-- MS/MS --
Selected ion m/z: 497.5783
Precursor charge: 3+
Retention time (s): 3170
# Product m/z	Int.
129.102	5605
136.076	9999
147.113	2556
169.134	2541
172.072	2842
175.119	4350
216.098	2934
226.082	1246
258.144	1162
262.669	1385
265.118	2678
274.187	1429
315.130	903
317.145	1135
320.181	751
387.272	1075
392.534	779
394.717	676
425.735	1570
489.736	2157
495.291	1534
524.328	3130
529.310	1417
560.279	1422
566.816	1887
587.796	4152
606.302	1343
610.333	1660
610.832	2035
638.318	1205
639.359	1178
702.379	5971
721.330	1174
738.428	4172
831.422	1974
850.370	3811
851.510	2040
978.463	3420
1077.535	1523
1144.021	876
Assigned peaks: 175.119 y1; 274.187 y2; 606.302 y4; 721.330 y5; 850.370 y6; 978.463 y7; 489.736 y7++; 1077.535 y8; 587.796 y9++; 638.318 y10++; 216.098 b2; 317.145 b3
Possible peptides:
#1 TNTPVKEDW[+31.9898]NVR - 0.85
#2 something unlisted - 0.15
Modifications: dioxidation on W9 | Chemical formula: C63H99N19O23 | Calculated monoisotopic mass: 1489.7161 Da | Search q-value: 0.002 | Precursor neutral mass: 1489.713 Da

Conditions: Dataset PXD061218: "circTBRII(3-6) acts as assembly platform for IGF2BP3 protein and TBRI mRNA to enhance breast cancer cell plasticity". The origin of the sample is Homo sapiens. Sample details: strain: MDA-MB-231; material: cell lysate; extract: RNA pull-down with biotinylated antisense probe, on-bead tryptic digest. Peptides were generated by digestion with trypsin. The instrument in this experiment was Orbitrap Exploris 480; ions were fragmented by HCD.